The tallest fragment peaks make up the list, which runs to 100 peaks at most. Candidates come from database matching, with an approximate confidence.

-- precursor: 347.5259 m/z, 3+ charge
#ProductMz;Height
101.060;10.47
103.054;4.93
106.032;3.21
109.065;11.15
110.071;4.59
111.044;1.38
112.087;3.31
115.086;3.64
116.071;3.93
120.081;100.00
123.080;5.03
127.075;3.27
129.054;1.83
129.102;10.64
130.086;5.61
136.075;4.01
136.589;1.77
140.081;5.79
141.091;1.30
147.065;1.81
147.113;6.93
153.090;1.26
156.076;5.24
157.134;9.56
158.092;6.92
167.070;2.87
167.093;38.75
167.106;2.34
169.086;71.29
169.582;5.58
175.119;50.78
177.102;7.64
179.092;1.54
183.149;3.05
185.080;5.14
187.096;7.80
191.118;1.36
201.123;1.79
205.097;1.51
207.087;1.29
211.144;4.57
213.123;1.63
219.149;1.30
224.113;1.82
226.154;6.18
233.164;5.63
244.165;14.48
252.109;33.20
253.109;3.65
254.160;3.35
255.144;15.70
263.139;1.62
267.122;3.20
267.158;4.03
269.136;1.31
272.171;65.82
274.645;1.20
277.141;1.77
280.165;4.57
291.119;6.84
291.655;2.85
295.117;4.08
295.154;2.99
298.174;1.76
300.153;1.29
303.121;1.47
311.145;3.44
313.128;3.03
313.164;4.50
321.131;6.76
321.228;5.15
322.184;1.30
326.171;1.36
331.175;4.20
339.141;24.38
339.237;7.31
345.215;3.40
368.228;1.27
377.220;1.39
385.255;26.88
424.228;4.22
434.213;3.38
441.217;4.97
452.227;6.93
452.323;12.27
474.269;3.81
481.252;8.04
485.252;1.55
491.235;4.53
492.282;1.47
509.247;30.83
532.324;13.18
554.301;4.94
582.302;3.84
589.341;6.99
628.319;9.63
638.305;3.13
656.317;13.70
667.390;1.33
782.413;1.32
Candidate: H(cam)GSLGFLPR
Reliability: weak, 45%
Competing matches: (cam)-HGSLGFLPR (very weak, 25%)
Assignments under the best match: 175.119 -> y1, 272.171 -> y2, 136.589 -> y2++, 385.255 -> y3, 532.324 -> y4, 589.341 -> y5, 252.109 -> b2, 339.141 -> b3, 452.227 -> b4, 509.247 -> b5, 656.317 -> b6, 158.092 -> y1-NH3, 254.160 -> y2-H2O, 255.144 -> y2-NH3, 368.228 -> y3-NH3, 321.131 -> b3-H2O, 434.213 -> b4-H2O, 491.235 -> b5-H2O, 638.305 -> b6-H2O, 167.093 -> a1, 224.113 -> a2, 311.145 -> a3, 424.228 -> a4, 481.252 -> a5, 628.319 -> a6, 177.102 -> int(GF-CO), 183.149 -> int(LP-CO), 201.123 -> int(SL), 205.097 -> int(GF), 211.144 -> int(LP), 110.071 -> Imm-H, 112.087 -> Imm-R-NH3, 120.081 -> Imm-F

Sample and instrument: The sample was obtained from Mus musculus. Enzyme: trypsin. These are HCD spectra acquired on Q Exactive.